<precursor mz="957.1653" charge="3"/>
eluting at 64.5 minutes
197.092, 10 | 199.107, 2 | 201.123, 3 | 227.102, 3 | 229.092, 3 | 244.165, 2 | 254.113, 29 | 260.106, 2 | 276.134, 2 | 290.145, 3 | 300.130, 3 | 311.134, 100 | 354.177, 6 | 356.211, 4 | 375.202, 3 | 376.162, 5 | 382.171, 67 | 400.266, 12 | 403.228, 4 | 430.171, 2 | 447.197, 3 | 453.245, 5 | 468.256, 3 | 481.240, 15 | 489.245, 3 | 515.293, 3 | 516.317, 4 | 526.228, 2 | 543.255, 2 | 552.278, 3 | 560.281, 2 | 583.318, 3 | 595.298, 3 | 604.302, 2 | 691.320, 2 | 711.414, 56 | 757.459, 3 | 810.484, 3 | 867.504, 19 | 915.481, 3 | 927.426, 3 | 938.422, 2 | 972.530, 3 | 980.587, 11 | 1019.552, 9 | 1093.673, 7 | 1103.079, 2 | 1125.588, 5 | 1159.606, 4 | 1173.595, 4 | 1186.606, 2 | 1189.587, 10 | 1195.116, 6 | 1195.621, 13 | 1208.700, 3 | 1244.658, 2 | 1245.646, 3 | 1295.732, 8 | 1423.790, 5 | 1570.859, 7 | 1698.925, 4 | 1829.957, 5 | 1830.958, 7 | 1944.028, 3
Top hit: VD(-18.01)GGAVANNFLMQFQSDILGVPVDRPK
Probability correct: 0.90
Competing matches: n/a
Mods: dehydration on D2
Chemical formula: C128H201N35O38S
Calculated mass: 2868.4592 Da
Precursor error: +5.2 ppm
Share of listed intensity explained: 85%
Cleavages seen: 21 of 26
From protein: Glycerol kinase (glpK, F4LVR2)
Protein's organism: Tepidanaerobacter acetatoxydans
Order not shown by the fragments: V1-D2, N8-F10, P22-V23, P26-K27
Ions assigned: b2+ = 197.092, int NN = 229.092, y2+ = 244.165, b3+ = 254.113, int MQ = 260.106, int QF = 276.134, int ANN = 300.130, b4+ = 311.134, a5+ = 354.177, y6++ = 356.211, int NFL = 375.202, int NNF = 376.162, b5+ = 382.171, y3+ = 400.266, int ANNF = 447.197, a6+ = 453.245, int PVDR = 468.256, b6+ = 481.240, int NNFL = 489.245, y4+ = 515.293, b7+ = 552.278, y6+ = 711.414, y7+ = 810.484, y8+ = 867.504, y16++ = 915.481, b10+ = 927.426, y9+ = 980.587, y10+ = 1093.673, y20++ = 1159.606, y21-NH3++ = 1186.606, y21++ = 1195.116, y21++ isotope = 1195.621, y11+ = 1208.700, y22++ = 1244.658, y12+ = 1295.732, y13+ = 1423.790, y14+ = 1570.859, y15+ = 1698.925, y16+ = 1829.957, y16+ isotope = 1830.958

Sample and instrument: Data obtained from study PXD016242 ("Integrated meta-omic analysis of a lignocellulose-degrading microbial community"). Cells separated from substrate by centrifugation, bead-beating lysis, SDS-PAGE with each lane cut into 16 slices, in-gel trypsin digestion, C18 desalting; nanoLC-MS/MS on Q Exactive, 90 min gradient, data-dependent top-10, label-free quantification. The enzyme used for digestion was trypsin. Spectra were acquired by HCD fragmentation; the instrument was Q Exactive.